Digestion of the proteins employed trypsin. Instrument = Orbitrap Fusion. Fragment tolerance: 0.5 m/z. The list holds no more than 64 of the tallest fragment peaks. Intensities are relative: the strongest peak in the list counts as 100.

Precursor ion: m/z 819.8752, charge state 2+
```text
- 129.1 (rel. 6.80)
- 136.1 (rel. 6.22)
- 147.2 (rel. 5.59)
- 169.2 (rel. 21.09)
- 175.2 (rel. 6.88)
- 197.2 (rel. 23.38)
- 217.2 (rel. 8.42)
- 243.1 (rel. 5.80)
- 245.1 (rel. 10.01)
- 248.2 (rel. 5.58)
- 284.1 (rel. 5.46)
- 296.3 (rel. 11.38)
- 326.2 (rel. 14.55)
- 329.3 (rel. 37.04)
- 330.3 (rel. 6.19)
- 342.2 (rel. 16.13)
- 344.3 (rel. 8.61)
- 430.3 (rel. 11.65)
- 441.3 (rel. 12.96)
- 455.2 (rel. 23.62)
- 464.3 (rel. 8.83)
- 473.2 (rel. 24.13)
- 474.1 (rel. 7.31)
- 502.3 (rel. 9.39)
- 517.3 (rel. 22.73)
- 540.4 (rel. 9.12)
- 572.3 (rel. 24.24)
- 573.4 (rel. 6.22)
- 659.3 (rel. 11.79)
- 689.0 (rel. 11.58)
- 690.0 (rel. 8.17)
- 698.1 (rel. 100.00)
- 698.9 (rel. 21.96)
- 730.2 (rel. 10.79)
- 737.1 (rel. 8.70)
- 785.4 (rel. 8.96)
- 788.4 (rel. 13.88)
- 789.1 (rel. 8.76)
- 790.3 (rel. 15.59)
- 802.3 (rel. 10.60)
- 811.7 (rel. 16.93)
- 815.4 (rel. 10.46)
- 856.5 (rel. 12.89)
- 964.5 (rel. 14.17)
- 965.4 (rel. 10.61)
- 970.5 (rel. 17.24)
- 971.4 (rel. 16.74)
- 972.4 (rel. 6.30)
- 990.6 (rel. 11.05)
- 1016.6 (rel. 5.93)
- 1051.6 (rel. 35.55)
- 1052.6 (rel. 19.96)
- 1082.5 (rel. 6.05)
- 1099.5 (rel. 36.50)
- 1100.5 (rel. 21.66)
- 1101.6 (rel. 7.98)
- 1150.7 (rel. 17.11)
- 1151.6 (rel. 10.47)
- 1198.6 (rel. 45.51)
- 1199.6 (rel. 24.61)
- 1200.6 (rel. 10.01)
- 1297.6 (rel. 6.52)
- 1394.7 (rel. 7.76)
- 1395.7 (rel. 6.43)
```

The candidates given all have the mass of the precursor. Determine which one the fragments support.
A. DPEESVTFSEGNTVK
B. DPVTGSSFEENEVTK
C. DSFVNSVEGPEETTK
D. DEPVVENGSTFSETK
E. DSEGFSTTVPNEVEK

Answer D: DEPVVENGSTFSETK.

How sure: 99%
Matched peaks: 129.1: y1-H2O; 147.2: y1; 217.2: a2; 245.1: b2; 248.2: y2; 342.2: b3; 441.3: b4; 464.3: y4; 540.4: b5; 689.0: y13-H2O^2+; 698.1: y13^2+; 856.5: y8; 970.5: y9; 1082.5: y10-NH3; 1099.5: y10; 1100.5: y10 isotope; 1198.6: y11; 1199.6: y11 isotope; 1297.6: y12; 1394.7: y13; 1395.7: y13 isotope